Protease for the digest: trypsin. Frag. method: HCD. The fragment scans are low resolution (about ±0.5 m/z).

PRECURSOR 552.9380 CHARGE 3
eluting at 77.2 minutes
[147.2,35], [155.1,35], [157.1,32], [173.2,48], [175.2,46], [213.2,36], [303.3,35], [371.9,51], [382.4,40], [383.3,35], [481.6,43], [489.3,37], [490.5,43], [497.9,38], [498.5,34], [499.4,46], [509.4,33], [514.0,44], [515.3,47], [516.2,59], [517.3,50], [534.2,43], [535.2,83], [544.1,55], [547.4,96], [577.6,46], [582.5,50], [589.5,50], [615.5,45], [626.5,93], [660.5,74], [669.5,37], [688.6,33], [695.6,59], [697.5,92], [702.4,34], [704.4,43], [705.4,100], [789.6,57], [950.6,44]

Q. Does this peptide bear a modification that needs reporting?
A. Yes (oxidation on M1).

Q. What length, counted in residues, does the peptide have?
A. Residue count: 15.

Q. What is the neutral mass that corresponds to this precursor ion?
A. In daltons, 1655.792, from (m/z − 1.00728) × 3.

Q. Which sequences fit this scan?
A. M[Oxidation]TADELDAVLHAAQR
Certainty: strong, 90%
Could also be: VYLQC[Carbamidomethyl]FDADELKR - very weak, 5%

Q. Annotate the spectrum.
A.
175.2 → y1
303.3 → y2
582.5 → y5
695.6 → y6
669.5 → y12^2+

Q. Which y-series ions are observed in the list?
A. y1, y2, y5, y6 and y12.

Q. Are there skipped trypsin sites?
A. No.

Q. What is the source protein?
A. Oxidoreductase, putative (DR_1399, Q9RUI7), residues 34 to 48.

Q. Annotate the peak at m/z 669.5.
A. m/z 669.5: y12^2+, the last 12 residues (DELDAVLHAAQR), charge 2+.